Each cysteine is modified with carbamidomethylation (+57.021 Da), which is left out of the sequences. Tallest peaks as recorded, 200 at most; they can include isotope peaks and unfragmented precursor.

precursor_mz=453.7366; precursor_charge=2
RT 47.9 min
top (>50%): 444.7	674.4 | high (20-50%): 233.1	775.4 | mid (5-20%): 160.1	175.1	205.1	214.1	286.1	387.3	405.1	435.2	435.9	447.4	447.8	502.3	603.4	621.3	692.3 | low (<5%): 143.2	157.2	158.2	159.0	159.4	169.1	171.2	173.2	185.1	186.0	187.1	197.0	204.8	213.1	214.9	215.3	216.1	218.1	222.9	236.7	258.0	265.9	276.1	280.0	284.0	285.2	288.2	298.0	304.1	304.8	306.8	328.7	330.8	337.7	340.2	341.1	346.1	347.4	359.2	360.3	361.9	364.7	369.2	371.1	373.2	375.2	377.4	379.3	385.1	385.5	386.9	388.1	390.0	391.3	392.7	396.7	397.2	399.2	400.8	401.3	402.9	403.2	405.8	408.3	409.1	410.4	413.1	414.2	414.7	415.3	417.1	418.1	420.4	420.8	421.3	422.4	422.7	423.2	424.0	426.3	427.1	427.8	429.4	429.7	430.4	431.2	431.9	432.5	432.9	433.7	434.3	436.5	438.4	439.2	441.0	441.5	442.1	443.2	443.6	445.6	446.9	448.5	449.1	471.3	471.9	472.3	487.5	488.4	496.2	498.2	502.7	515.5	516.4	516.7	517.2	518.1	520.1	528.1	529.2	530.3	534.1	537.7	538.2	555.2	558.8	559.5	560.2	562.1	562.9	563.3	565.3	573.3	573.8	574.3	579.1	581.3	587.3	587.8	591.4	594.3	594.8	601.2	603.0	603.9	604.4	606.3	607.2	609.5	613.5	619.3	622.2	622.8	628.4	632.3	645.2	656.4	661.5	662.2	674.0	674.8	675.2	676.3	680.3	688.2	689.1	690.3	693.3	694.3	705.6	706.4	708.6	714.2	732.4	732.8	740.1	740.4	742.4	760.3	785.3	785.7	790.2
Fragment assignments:
y1 +R 175.1
y2 +I 288.2
y3 +V 387.3
y4 +D 502.3
y5 +T 603.4
y6 +A 674.4
y7 +T 775.4
b2 +MT 233.1
b3 +A 304.1
b4 +T 405.1
b7 +DVI 732.4
y6-H2O 656.4
b3-H2O 286.1
b6-H2O 601.2
a2 205.1
precursor-H2O 2+ 444.7
y3 isotope 388.1
Candidate: MTATDVIR
Confidence: 99%
Modifications: none; Chemical formula: C37H67N11O13S; Cleavages seen: 7 of 7; Protein's organism: Prymnesium parvum; Observed mass: 905.459 Da

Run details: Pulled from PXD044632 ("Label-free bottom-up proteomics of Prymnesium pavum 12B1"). Origin (species): Prymnesium parvum. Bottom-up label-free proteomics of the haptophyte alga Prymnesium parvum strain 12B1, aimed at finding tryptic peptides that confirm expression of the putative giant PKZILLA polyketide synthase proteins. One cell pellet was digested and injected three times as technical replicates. Experimental condition: strain: 12B1; material: lyophilized cell pellet; extract: tryptic peptides (urea/SDS lysate). The sample was digested using trypsin. For these measurements the instrument was Orbitrap Fusion and fragmentation was done by CID. Fragment m/z values are accurate only to about 0.5.